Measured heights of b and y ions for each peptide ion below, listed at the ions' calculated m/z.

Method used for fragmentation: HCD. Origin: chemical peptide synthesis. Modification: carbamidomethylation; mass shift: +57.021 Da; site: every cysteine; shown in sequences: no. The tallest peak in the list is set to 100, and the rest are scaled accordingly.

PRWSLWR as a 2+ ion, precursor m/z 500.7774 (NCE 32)
(826.436,46) (b6)
(747.394,100) (y5)
(640.357,54) (b5)
(561.314,15) (y4)
(527.273,8) (b4)
(452.251,15) (y6^2+)
(413.722,8) (b6^2+)
(254.161,31) (b2)
(175.119,92) (y1)

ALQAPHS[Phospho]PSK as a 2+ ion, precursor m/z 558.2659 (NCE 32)
(803.345,64) (y7)
(785.334,11) (b7)
(732.308,100) (y6)
(635.255,11) (y5)
(618.336,5) (b6)
(522.747,12) (y9^2+)
(498.196,15) (y4)
(466.205,9) (y8^2+)
(402.176,4) (y7^2+)
(384.224,21) (b4)
(366.657,9) (y6^2+)
(331.198,28) (y3)
(318.131,4) (y5^2+)
(313.187,77) (b3)
(234.145,7) (y2)
(185.128,46) (b2)
(147.113,14) (y1)

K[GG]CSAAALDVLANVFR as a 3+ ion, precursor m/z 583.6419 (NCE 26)
(1143.583,1) (b10)
(1046.599,1) (y9)
(1030.499,32) (b9)
(933.515,23) (y8)
(931.430,64) (b8)
(818.488,15) (y7)
(816.403,12) (b7)
(719.420,75) (y6)
(714.369,3) (b13^2+)
(703.319,45) (b6)
(664.835,2) (b12^2+)
(632.282,13) (b5)
(607.814,4) (b11^2+)
(606.336,100) (y5)
(572.295,10) (b10^2+)
(561.245,3) (b4)
(535.299,39) (y4)
(523.803,1) (y9^2+)
(515.753,35) (b9^2+)
(490.208,1) (b3)
(466.219,44) (b8^2+)
(421.256,5) (y3)
(409.748,5) (y7^2+)
(408.705,10) (b7^2+)
(403.176,2) (b2)
(360.214,9) (y6^2+)
(352.163,6) (b6^2+)
(322.187,11) (y2)
(316.645,1) (b5^2+)
(175.119,4) (y1)

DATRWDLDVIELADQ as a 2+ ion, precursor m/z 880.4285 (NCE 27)
(1613.781,11) (b14)
(1498.754,24) (b13)
(1427.717,36) (b12)
(1314.632,98) (b11)
(1185.590,80) (b10)
(1072.506,100) (b9)
(973.437,40) (b8)
(858.410,16) (b7)
(807.394,2) (b14^2+)
(787.420,1) (y7)
(749.880,7) (b13^2+)
(745.326,11) (b6)
(714.362,23) (b12^2+)
(688.351,5) (y6)
(657.820,100) (b11^2+)
(630.299,6) (b5)
(593.299,58) (b10^2+)
(575.267,10) (y5)
(536.757,45) (b9^2+)
(487.222,7) (b8^2+)
(446.225,14) (y4)
(444.220,7) (b4)
(333.140,16) (y3)
(288.119,2) (b3)
(262.103,22) (y2)
(187.071,13) (b2)
(147.076,18) (y1)

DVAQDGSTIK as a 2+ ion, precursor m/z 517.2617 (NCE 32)
(819.421,93) (y8)
(748.384,24) (y7)
(620.325,51) (y6)
(505.298,29) (y5)
(448.277,5) (y4)
(410.214,7) (y8^2+)
(374.695,5) (y7^2+)
(361.245,7) (y3)
(286.140,12) (b3)
(260.197,7) (y2)
(215.103,100) (b2)
(147.113,10) (y1)

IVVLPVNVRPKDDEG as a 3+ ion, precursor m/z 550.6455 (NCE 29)
(1225.617,8) (y11)
(1128.564,1) (y10)
(1029.496,3) (y9)
(816.385,1) (y7)
(768.923,4) (y14^2+)
(719.388,24) (y13^2+)
(669.854,23) (y12^2+)
(660.284,2) (y6)
(613.312,100) (y11^2+)
(564.786,1) (y10^2+)
(515.252,1) (y9^2+)
(312.228,7) (b3)
(213.160,37) (b2)

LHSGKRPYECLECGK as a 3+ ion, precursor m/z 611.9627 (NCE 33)
(1155.481,6) (y9)
(1058.428,2) (y8)
(895.365,2) (y7)
(860.898,7) (y14^2+)
(792.369,100) (y13^2+)
(766.322,4) (y6)
(748.853,21) (y12^2+)
(735.862,3) (b12^2+)
(671.340,4) (b11^2+)
(656.295,4) (y10^2+)
(606.292,26) (y5)
(578.244,2) (y9^2+)
(493.208,6) (y4)
(364.165,27) (y3)
(338.182,9) (b3)
(251.150,60) (b2)
(204.134,14) (y2)
(147.113,9) (y1)

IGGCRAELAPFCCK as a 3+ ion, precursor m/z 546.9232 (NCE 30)
(928.467,18) (b9)
(895.416,3) (y7)
(857.430,13) (b8)
(782.332,10) (y6)
(763.339,100) (y13^2+)
(744.346,34) (b7)
(734.828,21) (y12^2+)
(711.295,71) (y5)
(614.242,15) (y4)
(467.174,16) (y3)
(464.737,1) (b9^2+)
(429.219,4) (b8^2+)
(391.670,3) (y6^2+)
(372.677,8) (b7^2+)
(356.151,41) (y5^2+)
(308.155,1) (b6^2+)
(307.143,10) (y2)
(171.113,5) (b2)
(147.113,3) (y1)

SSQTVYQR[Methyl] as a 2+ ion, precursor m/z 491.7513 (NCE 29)
(808.431,27) (y6)
(680.373,100) (y5)
(579.325,49) (y4)
(480.257,82) (y3)
(404.178,5) (b4)
(317.193,16) (y2)
(303.130,3) (b3)
(189.135,21) (y1)
(175.071,12) (b2)

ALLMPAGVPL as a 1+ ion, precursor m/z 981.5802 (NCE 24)
(850.486,1) (b9)
(753.433,100) (b8)
(684.375,4) (y7)
(654.364,6) (b7)
(597.343,3) (b6)
(553.334,25) (y6)
(526.306,1) (b5)
(429.253,4) (b4)
(298.213,4) (b3)
(229.155,2) (y2)

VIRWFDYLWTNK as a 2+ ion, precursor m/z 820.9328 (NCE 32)
(1494.753,14) (b11)
(1428.706,2) (y10)
(1380.710,19) (b10)
(1279.662,49) (b9)
(1272.605,5) (y9)
(1093.583,100) (b8)
(1086.526,7) (y8)
(980.499,53) (b7)
(939.457,3) (y7)
(824.430,17) (y6)
(817.436,98) (b6)
(747.880,3) (b11^2+)
(702.409,8) (b5)
(690.859,3) (b10^2+)
(661.367,7) (y5)
(640.335,5) (b9^2+)
(548.283,36) (y4)
(547.295,3) (b8^2+)
(490.753,5) (b7^2+)
(409.221,2) (b6^2+)
(369.261,19) (b3)
(362.203,68) (y3)
(261.156,68) (y2)
(213.160,3) (b2)
(147.113,27) (y1)

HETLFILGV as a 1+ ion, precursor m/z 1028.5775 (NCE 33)
(911.499,6) (b8)
(854.477,16) (b7)
(741.393,63) (b6)
(628.309,100) (b5)
(481.241,52) (b4)
(368.156,48) (b3)
(288.192,3) (y3)
(267.109,83) (b2)

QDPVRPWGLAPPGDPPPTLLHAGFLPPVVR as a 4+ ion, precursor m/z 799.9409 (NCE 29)
(1711.005,4) (y16)
(1613.953,1) (y15)
(1516.900,1) (y14)
(1486.744,2) (b14)
(1205.715,2) (y11)
(1121.592,51) (b21^2+)
(1120.590,77) (b10)
(1074.602,1) (y21^2+)
(1049.553,10) (b9)
(1039.083,22) (y20^2+)
(996.521,1) (b19^2+)
(990.557,21) (y19^2+)
(985.224,2) (y28^3+)
(955.572,14) (y9)
(942.031,4) (y18^2+)
(936.469,4) (b8)
(884.535,22) (y8)
(856.006,100) (y16^2+)
(827.514,6) (y7)
(807.480,15) (y15^2+)
(792.402,1) (b15^2+)
(758.954,4) (y14^2+)
(693.058,94) (y20^3+)
(686.362,1) (b13^2+)
(680.445,6) (y6)
(660.707,6) (y19^3+)
(609.325,4) (b11^2+)
(596.315,2) (b5)
(571.007,6) (y16^3+)
(567.361,21) (y5)
(560.799,11) (b10^2+)
(546.819,10) (y10^2+)
(538.656,1) (y15^3+)
(525.280,9) (b9^2+)
(470.309,1) (y4)
(468.738,1) (b8^2+)
(244.093,9) (b2)
(175.119,5) (y1)